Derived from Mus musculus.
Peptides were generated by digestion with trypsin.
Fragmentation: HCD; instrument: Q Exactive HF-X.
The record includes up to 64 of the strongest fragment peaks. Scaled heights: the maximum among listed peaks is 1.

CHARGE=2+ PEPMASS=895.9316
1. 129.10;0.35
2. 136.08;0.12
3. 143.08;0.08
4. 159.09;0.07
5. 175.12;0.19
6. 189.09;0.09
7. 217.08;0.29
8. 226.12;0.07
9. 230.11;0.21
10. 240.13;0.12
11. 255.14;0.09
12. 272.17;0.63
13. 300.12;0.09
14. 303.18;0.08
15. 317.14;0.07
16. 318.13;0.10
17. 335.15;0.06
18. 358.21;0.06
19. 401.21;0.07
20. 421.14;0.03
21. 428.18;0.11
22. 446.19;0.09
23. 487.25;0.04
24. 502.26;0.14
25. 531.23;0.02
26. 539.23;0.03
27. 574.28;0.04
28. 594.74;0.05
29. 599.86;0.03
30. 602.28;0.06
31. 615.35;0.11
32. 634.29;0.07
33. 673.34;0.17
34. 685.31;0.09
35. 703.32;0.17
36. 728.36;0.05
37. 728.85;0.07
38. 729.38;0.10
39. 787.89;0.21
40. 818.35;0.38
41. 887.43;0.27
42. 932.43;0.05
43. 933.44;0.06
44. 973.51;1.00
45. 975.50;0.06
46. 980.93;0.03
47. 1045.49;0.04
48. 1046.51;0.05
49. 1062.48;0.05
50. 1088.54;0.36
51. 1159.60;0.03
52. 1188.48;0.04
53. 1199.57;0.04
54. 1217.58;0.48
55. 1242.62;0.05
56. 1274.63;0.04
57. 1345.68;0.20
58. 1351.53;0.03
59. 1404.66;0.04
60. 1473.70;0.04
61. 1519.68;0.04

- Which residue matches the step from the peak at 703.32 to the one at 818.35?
  The match is aspartate (D): gap 115.03, residue mass 115.03.

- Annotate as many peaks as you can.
  175.12 y1 +R, 272.17 y2 +P, 401.21 y3 +E, 502.26 y4 +T, 615.35 y5 +L, 973.51 y8 +PFN, 1088.54 y9 +D, 1217.58 y10 +E, 1345.68 y11 +K, 673.34 y11^2, 787.89 y13^2 +TQ, 217.08 b2 +SE, 318.13 b3 +T, 446.19 b4 +Q, 574.28 b5 +K, 703.32 b6 +E, 818.35 b7 +D, 1062.48 b9 +PF, 255.14 y2-NH3, 1199.57 y10-H2O, 728.85 y12-NH3^2, 300.12 b3-H2O, 428.18 b4-H2O, 685.31 b6-H2O, 189.09 a2, 230.11 int TQ, 358.21 int TQK

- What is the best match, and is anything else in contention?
  SETQKEDPFNLTEPR, 0.99

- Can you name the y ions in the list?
  y1, y2, y3, y4, y5, y8, y9, y10, y11 and y13.

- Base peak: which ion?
  It is y8 at m/z 973.51: the last 8 residues (PFNLTEPR), charge 1+.